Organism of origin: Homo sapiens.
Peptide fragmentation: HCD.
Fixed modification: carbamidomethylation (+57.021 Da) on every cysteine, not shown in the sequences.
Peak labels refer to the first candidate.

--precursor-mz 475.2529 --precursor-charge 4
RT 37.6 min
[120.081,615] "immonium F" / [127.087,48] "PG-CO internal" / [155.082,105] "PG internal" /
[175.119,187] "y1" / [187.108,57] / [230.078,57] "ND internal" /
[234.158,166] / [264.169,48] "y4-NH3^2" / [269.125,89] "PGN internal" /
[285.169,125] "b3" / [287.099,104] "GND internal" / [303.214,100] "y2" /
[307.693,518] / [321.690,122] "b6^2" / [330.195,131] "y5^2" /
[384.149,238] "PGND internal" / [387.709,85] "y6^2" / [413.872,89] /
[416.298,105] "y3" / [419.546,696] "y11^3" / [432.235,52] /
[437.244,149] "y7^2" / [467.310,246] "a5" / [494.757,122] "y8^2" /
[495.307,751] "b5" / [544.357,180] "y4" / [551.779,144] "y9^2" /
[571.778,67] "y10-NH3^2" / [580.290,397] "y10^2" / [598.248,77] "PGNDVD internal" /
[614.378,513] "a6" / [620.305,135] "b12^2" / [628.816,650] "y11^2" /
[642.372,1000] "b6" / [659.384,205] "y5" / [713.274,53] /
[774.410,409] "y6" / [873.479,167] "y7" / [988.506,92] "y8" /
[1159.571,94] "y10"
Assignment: AGRPLFPGNDVDDQLKR - confident, 99%
Modifications: none
Elemental formula: C82H132N26O26
Observed mass: 1896.982 Da
Stretches of unproven order: A1-R3, P4-L5